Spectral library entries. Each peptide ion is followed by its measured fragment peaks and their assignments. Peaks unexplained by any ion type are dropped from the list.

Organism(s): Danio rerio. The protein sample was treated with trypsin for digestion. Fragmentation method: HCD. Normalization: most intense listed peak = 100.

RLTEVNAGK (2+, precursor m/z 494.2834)
112.087  3% [Imm-R-NH3]; 129.066  3% [int AG]; 129.103  81% [y_1-H2O]; 130.087  39% [y_1-NH3]
147.113  51% [y_1]; 158.093  2% [int NA-CO]; 186.088  4% [int NA]; 186.124  22% [y_2-H2O]
187.108  6% [y_2-NH3]; 204.135  76% [y_2]; 214.118  6% [int VN]; 270.194  2% [b_2]
275.172  36% [y_3]; 300.180  6% [b_5(2+)]; 357.201  7% [b_6(2+)]; 371.241  4% [b_3]
372.189  5% [y_4-NH3]; 389.215  12% [y_4]; 392.718  6% [b_7(2+)]; 472.292  7% [a_4]
483.258  5% [b_4-NH3]; 485.279  9% [precursor-H2O(2+)]; 485.770  34% [precursor-NH3(2+)]; 488.284  7% [y_5]
500.284  64% [b_4]; 571.356  12% [a_5]; 581.343  3% [b_5-H2O]; 582.328  5% [b_5-NH3]
599.353  59% [b_5]; 685.401  16% [a_6]; 695.386  3% [b_6-H2O]; 696.368  13% [b_6-NH3]
713.396  100% [b_6]; 718.374  6% [y_7]; 756.438  81% [a_7]; 767.410  4% [b_7-NH3]
784.433  39% [b_7]; 813.461  22% [a_8]; 824.429  12% [b_8-NH3]; 831.462  4% [y_8]
841.454  64% [b_8]
P(correct): 99%

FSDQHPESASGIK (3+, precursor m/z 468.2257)
147.113  29% [y_1]; 203.067  5% [int SD]; 207.113  18% [a_2]; 227.103  3% [int PE]
235.107  4% [b_2]; 235.120  3% [int HP]; 244.093  3% [int DQ]; 260.197  5% [y_2]
266.125  4% [int QH]; 314.136  2% [int PES]; 317.219  6% [y_3]; 331.126  3% [int SDQ]
381.153  6% [int DQH]; 394.712  8% [y_8(2+)]; 404.251  6% [y_4]; 454.237  3% [y_9-H2O(2+)]
463.241  13% [y_9(2+)]; 475.291  4% [y_5]; 518.266  7% [y_10-H2O(2+)]; 518.762  12% [y_10-NH3(2+)]
527.269  5% [y_10(2+)]; 529.227  4% [int PESASG]; 562.321  13% [y_6]; 584.784  7% [y_11(2+)]
587.259  3% [a_5]; 615.255  3% [b_5]; 619.297  2% [y_12-H2O(2+)]; 619.794  3% [y_12-NH3(2+)]
628.301  34% [y_12(2+)]; 691.362  9% [y_7]; 770.402  5% [y_8-H2O]; 788.417  100% [y_8]
925.475  10% [y_9]
P(correct): 99%